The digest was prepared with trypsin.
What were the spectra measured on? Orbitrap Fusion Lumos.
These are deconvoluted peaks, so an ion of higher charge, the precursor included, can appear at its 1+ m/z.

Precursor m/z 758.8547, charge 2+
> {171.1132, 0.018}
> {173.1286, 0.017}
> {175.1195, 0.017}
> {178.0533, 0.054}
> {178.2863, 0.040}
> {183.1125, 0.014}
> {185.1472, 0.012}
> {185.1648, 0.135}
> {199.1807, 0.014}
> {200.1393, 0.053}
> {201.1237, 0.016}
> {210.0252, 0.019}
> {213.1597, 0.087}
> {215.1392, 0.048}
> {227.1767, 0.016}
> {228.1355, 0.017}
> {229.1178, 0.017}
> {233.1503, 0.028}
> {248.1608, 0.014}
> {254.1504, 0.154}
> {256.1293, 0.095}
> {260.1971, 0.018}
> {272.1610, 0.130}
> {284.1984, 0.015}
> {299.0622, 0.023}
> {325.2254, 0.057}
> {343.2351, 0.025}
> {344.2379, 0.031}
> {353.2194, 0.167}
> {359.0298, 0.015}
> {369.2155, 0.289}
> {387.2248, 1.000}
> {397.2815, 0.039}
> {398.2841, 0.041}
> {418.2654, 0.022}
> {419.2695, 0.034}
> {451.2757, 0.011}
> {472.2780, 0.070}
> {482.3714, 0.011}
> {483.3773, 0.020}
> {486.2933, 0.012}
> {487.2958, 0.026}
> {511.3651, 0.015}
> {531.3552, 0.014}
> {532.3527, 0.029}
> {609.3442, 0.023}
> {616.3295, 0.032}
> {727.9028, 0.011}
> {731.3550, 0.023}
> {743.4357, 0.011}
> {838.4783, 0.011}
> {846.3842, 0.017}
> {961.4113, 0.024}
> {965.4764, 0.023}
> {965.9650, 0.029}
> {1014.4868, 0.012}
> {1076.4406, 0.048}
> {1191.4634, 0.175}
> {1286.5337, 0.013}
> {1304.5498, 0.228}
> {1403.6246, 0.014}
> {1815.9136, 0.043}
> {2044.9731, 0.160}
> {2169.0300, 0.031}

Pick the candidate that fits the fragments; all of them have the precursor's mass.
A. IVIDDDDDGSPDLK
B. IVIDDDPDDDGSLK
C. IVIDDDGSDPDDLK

Option A, IVIDDDDDGSPDLK. b and y ions matched: 11 for A, 8 for B and 8 for C.

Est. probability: 0.99
Matched peaks: 185.1648 is a2, 213.1597 is b2, 260.1971 is y2, 472.2780 is y4, 616.3295 is y6, 731.3550 is y7, 846.3842 is y8, 961.4113 is y9, 1076.4406 is y10, 1191.4634 is y11, 1286.5337 is y12-H2O, 1304.5498 is y12, 1403.6246 is y13